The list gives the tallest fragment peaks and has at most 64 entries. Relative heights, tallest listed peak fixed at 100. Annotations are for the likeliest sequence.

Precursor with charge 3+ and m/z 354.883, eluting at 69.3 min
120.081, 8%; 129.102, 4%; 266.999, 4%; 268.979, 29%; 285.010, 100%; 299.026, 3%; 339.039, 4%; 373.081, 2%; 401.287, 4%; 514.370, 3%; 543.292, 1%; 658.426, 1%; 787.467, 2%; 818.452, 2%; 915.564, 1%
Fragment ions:
401.287,y3+ +RII
514.370,y4+ +L
658.426,y6+ +GS
787.467,y7+ +E
915.564,y8+ +K
818.452,b7+
120.081,F immonium
Matches:
#1 FKEGSLRII (0.90)
Molecular formula: C49H83N13O13
Matched intensity: 13%
Bonds covered: 6 of 8
Taxon: Homo sapiens

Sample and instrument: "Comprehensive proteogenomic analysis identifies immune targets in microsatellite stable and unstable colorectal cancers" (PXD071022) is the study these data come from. The sample originates from Homo sapiens. The sample: material: primary tumor tissue (colon); clinical group: colorectal adenocarcinoma; extract: HLA class I peptides (W6/32 immunoprecipitation). The analysis was done without digesting the sample with a protease. These spectra were measured on Orbitrap Ascend.